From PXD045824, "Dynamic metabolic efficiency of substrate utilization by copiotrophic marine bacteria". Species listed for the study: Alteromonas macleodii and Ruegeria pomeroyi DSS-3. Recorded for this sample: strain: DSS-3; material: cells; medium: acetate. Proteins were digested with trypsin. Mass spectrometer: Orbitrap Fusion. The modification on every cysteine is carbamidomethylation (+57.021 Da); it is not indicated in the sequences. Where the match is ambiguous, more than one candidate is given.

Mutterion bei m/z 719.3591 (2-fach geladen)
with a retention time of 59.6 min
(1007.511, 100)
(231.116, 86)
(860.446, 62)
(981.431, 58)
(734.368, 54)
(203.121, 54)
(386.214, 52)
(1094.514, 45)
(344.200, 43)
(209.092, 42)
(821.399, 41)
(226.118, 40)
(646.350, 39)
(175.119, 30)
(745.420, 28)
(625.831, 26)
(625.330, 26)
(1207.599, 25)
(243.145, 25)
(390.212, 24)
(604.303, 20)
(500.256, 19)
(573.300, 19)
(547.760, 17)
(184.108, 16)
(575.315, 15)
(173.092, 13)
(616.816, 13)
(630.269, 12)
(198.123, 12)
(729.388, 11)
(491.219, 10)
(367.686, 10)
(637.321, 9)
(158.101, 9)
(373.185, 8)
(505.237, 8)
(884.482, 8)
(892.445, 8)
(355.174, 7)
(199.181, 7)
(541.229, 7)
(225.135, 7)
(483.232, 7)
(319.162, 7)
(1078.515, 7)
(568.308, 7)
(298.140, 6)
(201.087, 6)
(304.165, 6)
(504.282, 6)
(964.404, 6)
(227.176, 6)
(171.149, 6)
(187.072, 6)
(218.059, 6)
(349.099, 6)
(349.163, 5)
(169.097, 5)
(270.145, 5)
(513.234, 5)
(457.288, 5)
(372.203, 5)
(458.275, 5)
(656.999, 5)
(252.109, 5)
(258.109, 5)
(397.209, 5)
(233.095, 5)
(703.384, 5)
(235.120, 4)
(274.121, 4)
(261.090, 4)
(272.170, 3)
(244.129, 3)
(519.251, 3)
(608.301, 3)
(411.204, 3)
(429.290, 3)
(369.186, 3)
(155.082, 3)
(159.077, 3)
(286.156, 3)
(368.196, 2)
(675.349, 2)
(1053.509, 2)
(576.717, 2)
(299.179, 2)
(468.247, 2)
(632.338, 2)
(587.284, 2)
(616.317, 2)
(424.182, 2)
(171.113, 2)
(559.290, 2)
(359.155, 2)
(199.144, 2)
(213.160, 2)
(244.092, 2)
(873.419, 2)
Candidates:
#1 MVILCSPHNPGGR (prob. 0.99)
PTMs: only the fixed ones; Chemical formula: C60H100N20O17S2; Error: +1.4 ppm; Bonds covered: 9 of 12; Source protein: cysteine-S-conjugate beta-lyase (SPO3220, Q5LNI4); Position in protein: 164-176; Organism: Ruegeria pomeroyi; Precursor neutral mass: 1436.704 Da; Order not fixed by the main ion series: M1-V2, P10-G12
Ions assigned: 155.082 is int PG, 175.119 is y1, 199.181 is int IL-CO, 203.121 is a2, 213.160 is int VI, 227.176 is int IL, 231.116 is b2, 235.120 is int PH, 252.109 is int HN, 274.121 is int LC, 319.162 is y6++, 344.200 is b3, 349.163 is int PHN, 367.686 is y7++, 369.186 is y4-NH3, 386.214 is y4, 411.204 is y8++, 429.290 is a4, 457.288 is b4, 483.232 is y5-NH3, 491.219 is y9++, 500.256 is y5, 547.760 is y10++, 604.303 is y11++, 637.321 is y6, 734.368 is y7, 821.399 is y8, 964.404 is y9-NH3, 981.431 is y9, 1094.514 is y10, 1207.599 is y11